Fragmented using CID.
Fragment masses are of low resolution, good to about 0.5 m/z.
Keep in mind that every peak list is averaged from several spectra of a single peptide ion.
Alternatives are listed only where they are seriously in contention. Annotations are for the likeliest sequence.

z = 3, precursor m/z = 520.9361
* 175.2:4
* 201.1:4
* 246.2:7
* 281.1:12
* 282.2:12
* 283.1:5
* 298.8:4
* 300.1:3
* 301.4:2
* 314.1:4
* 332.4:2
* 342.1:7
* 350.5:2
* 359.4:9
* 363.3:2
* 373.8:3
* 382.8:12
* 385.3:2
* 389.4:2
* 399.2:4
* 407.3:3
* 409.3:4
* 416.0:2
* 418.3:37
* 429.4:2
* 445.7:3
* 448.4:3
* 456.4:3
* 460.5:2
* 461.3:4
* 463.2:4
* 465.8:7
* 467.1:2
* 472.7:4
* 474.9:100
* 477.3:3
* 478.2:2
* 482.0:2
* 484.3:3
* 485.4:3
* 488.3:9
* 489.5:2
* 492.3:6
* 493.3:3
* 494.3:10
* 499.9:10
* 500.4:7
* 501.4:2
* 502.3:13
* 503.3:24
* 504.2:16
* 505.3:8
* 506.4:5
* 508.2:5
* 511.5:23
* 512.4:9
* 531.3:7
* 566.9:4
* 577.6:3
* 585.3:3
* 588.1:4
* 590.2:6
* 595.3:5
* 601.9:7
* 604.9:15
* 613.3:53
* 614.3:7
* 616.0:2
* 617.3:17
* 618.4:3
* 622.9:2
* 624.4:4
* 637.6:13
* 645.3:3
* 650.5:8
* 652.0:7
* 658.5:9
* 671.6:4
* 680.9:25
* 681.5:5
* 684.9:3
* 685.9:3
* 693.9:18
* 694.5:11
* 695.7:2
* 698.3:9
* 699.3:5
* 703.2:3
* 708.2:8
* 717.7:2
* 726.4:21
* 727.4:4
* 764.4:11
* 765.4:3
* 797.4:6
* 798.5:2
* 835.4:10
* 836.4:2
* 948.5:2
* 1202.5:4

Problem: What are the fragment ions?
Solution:
175.2 y1
246.2 y2
359.4 y3
488.3 y4
617.3 y5
764.4 y6
382.8 y6 2+
835.4 y7
418.3 y7 2+
948.5 y8
474.9 y8 2+
531.3 y9 2+
566.9 y10 2+
624.4 y11 2+
680.9 y12 2+
201.1 b2
314.1 b3
613.3 b6
726.4 b7
797.4 b8
1202.5 b11
658.5 b12 2+
693.9 b13 2+
595.3 b6-H2O
614.3 b6 iso1
618.4 y5 iso1
727.4 b7 iso1
765.4 y6 iso1
798.5 b8 iso1
836.4 y7 iso1

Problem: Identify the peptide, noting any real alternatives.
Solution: {"AELDALLAM[Oxidation]EELAR": "confident"}

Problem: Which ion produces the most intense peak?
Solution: m/z 474.9 is assigned as y8 2+, that is, the last 8 residues (LAMEELAR), charge 2+.